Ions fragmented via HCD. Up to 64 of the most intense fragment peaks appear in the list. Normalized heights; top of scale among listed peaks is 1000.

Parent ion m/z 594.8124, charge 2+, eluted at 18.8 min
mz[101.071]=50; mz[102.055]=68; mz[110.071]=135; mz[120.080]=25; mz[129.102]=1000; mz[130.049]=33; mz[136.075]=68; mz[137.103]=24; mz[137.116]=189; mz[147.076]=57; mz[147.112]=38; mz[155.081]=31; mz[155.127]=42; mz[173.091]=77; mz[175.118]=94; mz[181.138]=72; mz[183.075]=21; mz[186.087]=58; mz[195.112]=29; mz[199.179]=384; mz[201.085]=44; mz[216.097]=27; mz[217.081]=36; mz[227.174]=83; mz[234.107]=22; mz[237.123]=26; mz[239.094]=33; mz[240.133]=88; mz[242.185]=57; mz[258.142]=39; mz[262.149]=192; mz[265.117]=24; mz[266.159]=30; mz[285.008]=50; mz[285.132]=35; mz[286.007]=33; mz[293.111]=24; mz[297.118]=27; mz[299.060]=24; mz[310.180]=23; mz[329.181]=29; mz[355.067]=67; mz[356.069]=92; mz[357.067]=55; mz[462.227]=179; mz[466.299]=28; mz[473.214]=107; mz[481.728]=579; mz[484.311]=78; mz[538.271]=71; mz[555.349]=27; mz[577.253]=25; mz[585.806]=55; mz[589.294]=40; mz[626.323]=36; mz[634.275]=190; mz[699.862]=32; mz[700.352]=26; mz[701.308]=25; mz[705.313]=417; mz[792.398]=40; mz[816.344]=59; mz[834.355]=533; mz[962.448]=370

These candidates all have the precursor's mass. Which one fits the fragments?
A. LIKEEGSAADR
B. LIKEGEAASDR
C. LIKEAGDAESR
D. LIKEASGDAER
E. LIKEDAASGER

Choice C, LIKEAGDAESR. Ion types: b and y; matched: 8 for A, 8 for B, 13 for C, 10 for D and 8 for E.

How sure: firm, 99%
Fragment ions: y1 175.118; y2 262.149; y4 462.227; y5 577.253; y6 634.275; y7 705.313; y8 834.355; y9 962.448; y9^2 481.728; y10^2 538.271; b2 227.174; b4 484.311; b5 555.349; y8-H2O 816.344; y9-NH3^2 473.214; b4-H2O 466.299; a2 199.179; precursor-H2O^2 585.806; int. EA-CO 173.091; int. EA-H2O 183.075; int. EA 201.085; int. ES 217.081; int. KE-H2O 240.133; int. IK 242.185; int. KE 258.142; int. KEA 329.181; immonium E 102.055